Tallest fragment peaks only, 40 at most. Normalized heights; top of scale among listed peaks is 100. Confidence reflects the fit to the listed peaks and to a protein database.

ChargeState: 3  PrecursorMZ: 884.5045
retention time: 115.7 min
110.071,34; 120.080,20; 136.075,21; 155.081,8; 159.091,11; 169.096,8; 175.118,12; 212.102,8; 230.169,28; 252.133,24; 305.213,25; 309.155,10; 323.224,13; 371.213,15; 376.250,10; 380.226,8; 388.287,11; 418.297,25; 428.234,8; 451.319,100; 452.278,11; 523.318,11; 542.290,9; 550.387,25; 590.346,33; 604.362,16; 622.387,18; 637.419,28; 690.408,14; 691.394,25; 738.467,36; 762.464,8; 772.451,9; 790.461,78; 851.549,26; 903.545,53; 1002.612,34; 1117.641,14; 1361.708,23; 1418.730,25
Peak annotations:
internal-GP 155.081
internal-PA 169.096
cleaved tag 305.213
b(1) 418.297
y(1) 451.319
y(2) 550.387
b(3) 590.346
y(3) 637.419
b(4) 691.394
y(4) 738.467
a(5) 762.464
b(5)-H2O 772.451
b(5) 790.461
y(5) 851.549
b(6) 903.545
b(7) 1002.612
b(8) 1117.641
b(10) 1361.708
b(11) 1418.730
Best match: (+304.21)-IGDTVLVDEDGPATILTSVK(+304.21) (0.99)
Elemental formula: C105[13C]14H201N23[15N]4O39
Calculated monoisotopic mass: 2650.4926 Da
Error: -0.4 ppm

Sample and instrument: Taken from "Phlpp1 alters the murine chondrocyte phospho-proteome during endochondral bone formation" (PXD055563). The biological source of the sample is Mus musculus. Sample details: material: chondrocytes; extract: total protein (unenriched); fraction: 03. Proteolysis: trypsin. The peptides were measured on Orbitrap Fusion Lumos.